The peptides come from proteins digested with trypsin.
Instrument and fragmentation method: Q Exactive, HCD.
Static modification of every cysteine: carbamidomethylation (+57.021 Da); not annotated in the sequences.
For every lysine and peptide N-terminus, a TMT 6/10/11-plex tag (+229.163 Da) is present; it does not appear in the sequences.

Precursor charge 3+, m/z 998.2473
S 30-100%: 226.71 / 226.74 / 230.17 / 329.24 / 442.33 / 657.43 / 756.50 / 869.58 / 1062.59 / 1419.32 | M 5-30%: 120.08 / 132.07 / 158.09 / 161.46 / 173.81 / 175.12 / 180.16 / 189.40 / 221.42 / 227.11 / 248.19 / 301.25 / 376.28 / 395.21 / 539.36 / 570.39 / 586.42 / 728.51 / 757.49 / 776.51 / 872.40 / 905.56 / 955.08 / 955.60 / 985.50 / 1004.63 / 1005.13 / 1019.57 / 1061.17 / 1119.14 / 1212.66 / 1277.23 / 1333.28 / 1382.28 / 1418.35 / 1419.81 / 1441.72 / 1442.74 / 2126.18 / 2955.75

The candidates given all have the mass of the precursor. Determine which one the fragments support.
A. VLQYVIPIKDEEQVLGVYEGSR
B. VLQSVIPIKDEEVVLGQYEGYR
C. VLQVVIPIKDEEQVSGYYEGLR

Answer: B

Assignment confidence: 0.99
Labelled peaks: 230.17 = cleaved tag | 329.24 = b1 | 1062.59 = y16^2 | 869.58 = b6 | 442.33 = b2 | 756.50 = b5 | 657.43 = b4 | 175.12 = y1 | 570.39 = b3 | 1005.13 = b14^2+i | 905.56 = b12^2 | 301.25 = a1 | 395.21 = y3 | 757.49 = b5+i | 872.40 = y7 | 955.08 = b13^2 | 985.50 = y8 | 1442.74 = y12+i | 728.51 = a5 | 776.51 = b10^2 | 1441.72 = y12 | 1004.63 = b14^2 | 955.60 = b13^2+i | 158.09 = y1-NH3 | 1119.14 = y17^2 | 1061.17 = b15^2